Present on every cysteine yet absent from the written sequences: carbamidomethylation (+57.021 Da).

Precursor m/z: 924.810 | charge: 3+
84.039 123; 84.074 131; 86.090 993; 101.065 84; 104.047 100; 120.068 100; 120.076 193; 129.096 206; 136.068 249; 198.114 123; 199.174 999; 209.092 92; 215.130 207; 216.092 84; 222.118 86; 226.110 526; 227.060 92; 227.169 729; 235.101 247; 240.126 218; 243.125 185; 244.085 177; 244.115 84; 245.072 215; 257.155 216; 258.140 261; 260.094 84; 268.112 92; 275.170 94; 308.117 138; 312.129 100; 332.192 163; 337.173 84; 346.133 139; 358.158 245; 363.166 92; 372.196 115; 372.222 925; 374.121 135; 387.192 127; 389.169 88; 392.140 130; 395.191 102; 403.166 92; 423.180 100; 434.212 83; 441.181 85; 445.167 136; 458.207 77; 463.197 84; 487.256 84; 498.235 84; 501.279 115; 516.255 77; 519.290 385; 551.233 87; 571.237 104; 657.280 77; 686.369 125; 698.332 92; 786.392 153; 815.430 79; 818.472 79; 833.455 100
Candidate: ILLEDFASGYMQAEKEESLVFPQK [60%]
Neutral mass: 2771.408 Da
Fragment annotation: 372.222 y3, 519.290 y4, 258.140 y2-NH3, 501.279 y4-H2O, 275.170 y2, 818.472 y7

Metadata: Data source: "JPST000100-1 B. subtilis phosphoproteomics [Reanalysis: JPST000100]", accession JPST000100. The sample was sourced from Bacillus subtilis. Sample conditions: extract: phosphopeptide enrichment. Peptides were produced with trypsin as the protease. Instrument used: TripleTOF 5600.